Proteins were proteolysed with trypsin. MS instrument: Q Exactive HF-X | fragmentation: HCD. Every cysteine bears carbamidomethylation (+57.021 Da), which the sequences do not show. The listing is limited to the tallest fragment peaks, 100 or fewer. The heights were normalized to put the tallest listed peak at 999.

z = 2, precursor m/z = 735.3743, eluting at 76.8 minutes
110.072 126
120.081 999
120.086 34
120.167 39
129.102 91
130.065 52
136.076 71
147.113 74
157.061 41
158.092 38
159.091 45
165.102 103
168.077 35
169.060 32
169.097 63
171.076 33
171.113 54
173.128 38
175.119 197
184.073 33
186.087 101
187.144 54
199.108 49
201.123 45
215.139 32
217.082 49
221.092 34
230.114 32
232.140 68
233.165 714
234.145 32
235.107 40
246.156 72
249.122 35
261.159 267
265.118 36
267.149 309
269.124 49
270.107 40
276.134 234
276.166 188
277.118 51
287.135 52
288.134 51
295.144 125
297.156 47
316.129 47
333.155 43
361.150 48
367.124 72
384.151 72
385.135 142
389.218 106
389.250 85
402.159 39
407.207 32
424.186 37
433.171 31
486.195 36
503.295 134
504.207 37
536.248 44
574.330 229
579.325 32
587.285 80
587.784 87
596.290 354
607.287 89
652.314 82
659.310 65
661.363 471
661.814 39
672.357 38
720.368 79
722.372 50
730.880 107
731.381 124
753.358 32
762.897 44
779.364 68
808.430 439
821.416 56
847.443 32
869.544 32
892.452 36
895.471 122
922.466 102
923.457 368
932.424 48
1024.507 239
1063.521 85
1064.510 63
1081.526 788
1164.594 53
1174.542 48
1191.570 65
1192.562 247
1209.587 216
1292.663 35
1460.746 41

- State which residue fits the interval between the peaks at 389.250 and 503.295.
  Peak-to-peak difference 114.045; matches asparagine (N), residue mass 114.043.

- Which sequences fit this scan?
  LFQGTDFSANITR (near certain, 99%)

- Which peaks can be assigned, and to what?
  175.119  y_1+
276.166  y_2+
389.250  y_3+
503.295  y_4+
574.330  y_5+
661.363  y_6+
808.430  y_7+
923.457  y_8+
1024.507  y_9+
1081.526  y_10+
1209.587  y_11+
261.159  b_2+
389.218  b_3+
158.092  y_1-NH3+
1063.521  y_10-H2O+
1191.570  y_11-H2O+
1192.562  y_11-NH3+
596.290  y_11-H2O++
233.165  a_2+
186.087  QG internal
187.144  IT-CO internal
215.139  IT internal
217.082  TD internal
235.107  FS internal
269.124  QGT-H2O internal
276.134  FQ internal
287.135  QGT internal
333.155  FQG internal
402.159  QGTD internal
120.081  Imm-F

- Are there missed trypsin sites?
  Missed cleavages: none.

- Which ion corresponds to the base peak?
  At m/z 120.081 the ion is Imm-F, which denotes the immonium ion of phenylalanine.